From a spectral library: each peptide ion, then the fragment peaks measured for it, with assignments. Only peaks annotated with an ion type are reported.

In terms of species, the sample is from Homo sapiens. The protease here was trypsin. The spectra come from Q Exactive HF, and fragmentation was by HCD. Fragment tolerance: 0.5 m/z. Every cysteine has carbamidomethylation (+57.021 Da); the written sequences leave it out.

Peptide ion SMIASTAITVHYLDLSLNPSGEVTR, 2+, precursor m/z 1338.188
175.12 (12) (y1)
191.10 (16) (a2)
219.10 (35) (b2)
332.17 (35) (b3)
358.23 (8) (y3-17)
375.30 (15) (y3)
403.18 (34) (b4)
472.15 (9) (b5-18)
486.21 (10) (y4-18)
561.36 (9) (y5)
573.35 (13) (b6-18)
644.34 (29) (b7-18)
662.30 (14) (b7)
727.35 (10) (y7-18)
728.40 (14) (y7-17)
745.38 (56) (y7)
746.36 (12) (y7 iso1)
858.43 (9) (b9-18)
859.39 (29) (y8)
860.42 (9) (y8 iso1)
972.40 (14) (y9)
1059.53 (31) (y10)
1060.52 (14) (y10 iso1)
1112.61 (9) (b11)
1172.62 (100) (y11)
1173.58 (42) (y11 iso1)
1287.61 (32) (y12)
1288.68 (23) (y12 iso1)
1400.67 (42) (y13)
1401.69 (27) (y13 iso1)
1563.81 (20) (y14)
1564.73 (12) (y14 iso1)
1700.76 (10) (y15)
Chance of being right: 99%

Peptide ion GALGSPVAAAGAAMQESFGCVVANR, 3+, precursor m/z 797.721
129.13 (13) (b2)
157.11 (13) (y1-18)
175.13 (40) (y1)
242.15 (22) (b3)
289.11 (20) (y2)
360.19 (53) (y3)
361.25 (12) (y3 iso1)
386.21 (14) (b5)
442.17 (13) (y4-17)
459.23 (50) (y4)
460.25 (15) (y4 iso1)
554.22 (13) (b14-18^2+ or a7)
558.27 (25) (y5)
718.32 (30) (y6)
775.36 (100) (y7)
776.35 (27) (y7 iso1)
922.43 (45) (y8)
976.55 (12) (b13-18)
994.57 (16) (b13 or y20-18^2+)
1009.51 (69) (y9)
1010.47 (32) (y9 iso1)
1138.52 (47) (y10)
1139.53 (25) (y10 iso1)
1249.58 (13) (y11-17)
1266.53 (25) (y11)
1267.55 (21) (y11 iso1)
Chance of being right: 99%

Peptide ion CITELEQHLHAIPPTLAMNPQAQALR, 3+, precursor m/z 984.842
175.07 (24) (y1)
246.17 (100) (a2)
274.06 (17) (b2)
342.12 (22) (y3-17)
375.19 (15) (b3)
540.23 (14) (y5-18)
667.30 (16) (b11^2+)
723.34 (19) (b12^2+)
746.23 (16) (b6)
754.67 (72) (y14^2+)
783.40 (91) (y7)
784.35 (36) (y7 iso1)
897.53 (43) (y8)
898.53 (19) (y8 iso1)
1011.48 (18) (b8 or y9-17)
1028.47 (37) (y9)
1029.60 (18) (y9 iso1)
1099.52 (32) (y10)
1100.55 (21) (y10 iso1)
1124.51 (29) (b9)
1125.49 (13) (b9 iso1)
1212.55 (23) (y11)
1213.63 (17) (y11 iso1)
1261.57 (36) (b10)
1262.58 (14) (b10 iso1)
1313.73 (25) (y12)
1332.60 (49) (b11)
1333.60 (28) (b11 iso1)
1410.72 (47) (y13)
1411.78 (20) (y13 iso1)
1445.67 (22) (b12)
1507.74 (39) (y14)
1508.81 (30) (y14 iso1)
Chance of being right: 99%

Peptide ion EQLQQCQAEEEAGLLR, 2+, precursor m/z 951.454
175.17 (44) (y1)
240.20 (64) (b2-18)
258.10 (100) (b2)
288.30 (14) (y2)
353.15 (61) (b3-18)
441.26 (19) (y4-17)
458.29 (58) (y4)
529.35 (53) (y5)
658.44 (41) (y6)
769.45 (16) (b6-18 or y7-18)
787.44 (63) (y7 or b6)
898.30 (24) (b7-17)
916.44 (51) (y8)
987.65 (75) (y9)
1098.63 (18) (y10-17 or b9-17)
1115.69 (27) (y10)
1258.59 (15) (y11-17)
1275.68 (89) (y11)
1385.73 (21) (y12-18)
1386.61 (22) (y12-17)
1403.66 (55) (y12)
Chance of being right: 99%

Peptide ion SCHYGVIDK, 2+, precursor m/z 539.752
129.14 (100) (y1-18)
136.20 (14) (immonium Y)
147.15 (82) (y1)
248.10 (19) (b2)
262.13 (81) (y2)
357.25 (13) (y3-18 or a3)
367.17 (16) (b3-18)
375.21 (43) (y3)
385.11 (75) (b3)
416.18 (54) (y7^2+)
474.36 (17) (y4)
520.21 (21) (a4)
531.31 (51) (y5)
605.23 (47) (b5)
676.30 (26) (a6 or y6-18)
694.33 (64) (y6)
704.27 (57) (b6)
831.40 (51) (y7)
832.52 (13) (y7 iso1)
Chance of being right: 99%